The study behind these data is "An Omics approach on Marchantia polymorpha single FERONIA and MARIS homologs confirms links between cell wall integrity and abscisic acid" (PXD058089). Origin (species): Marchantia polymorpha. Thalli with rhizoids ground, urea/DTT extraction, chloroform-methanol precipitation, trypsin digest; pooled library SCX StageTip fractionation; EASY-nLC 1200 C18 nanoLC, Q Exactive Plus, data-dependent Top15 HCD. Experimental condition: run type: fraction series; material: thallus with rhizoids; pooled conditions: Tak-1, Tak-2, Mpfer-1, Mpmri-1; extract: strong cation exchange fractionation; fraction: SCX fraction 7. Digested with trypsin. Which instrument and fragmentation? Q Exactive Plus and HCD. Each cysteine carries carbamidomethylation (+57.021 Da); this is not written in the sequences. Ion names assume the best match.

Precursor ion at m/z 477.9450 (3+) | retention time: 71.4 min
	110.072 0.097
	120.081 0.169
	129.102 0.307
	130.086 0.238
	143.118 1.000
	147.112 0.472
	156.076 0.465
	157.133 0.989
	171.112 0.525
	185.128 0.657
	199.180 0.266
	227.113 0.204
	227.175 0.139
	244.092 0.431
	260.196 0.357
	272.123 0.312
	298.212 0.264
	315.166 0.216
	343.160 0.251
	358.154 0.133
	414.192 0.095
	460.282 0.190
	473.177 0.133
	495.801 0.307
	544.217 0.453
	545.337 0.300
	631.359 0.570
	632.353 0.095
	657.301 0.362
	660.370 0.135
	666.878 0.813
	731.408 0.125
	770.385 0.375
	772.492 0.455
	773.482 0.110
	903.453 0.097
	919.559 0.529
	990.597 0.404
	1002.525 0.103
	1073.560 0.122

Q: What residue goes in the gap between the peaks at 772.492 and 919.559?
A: The distance between the peaks is 147.067, which fits the residue mass of phenylalanine (F), 147.068.

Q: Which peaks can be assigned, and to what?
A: Imm-F (120.081), y1-H2O (129.102), y1-NH3 (130.086), a2 (143.118), y1 (147.112), b2 (171.112), AGD internal (244.092), y2 (260.196), GDV internal (272.123), a4 (315.166), b4 (343.160), y8²⁺ (460.282), y9²⁺ (495.801), y10²⁺ (545.337), y12²⁺ (631.359), y13²⁺ (666.878), y7 (772.492), y8 (919.559), y9 (990.597), b11 (1073.560)

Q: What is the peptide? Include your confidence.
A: VAGDVAFGKDIVLK
Confidence in the match: confident, 99%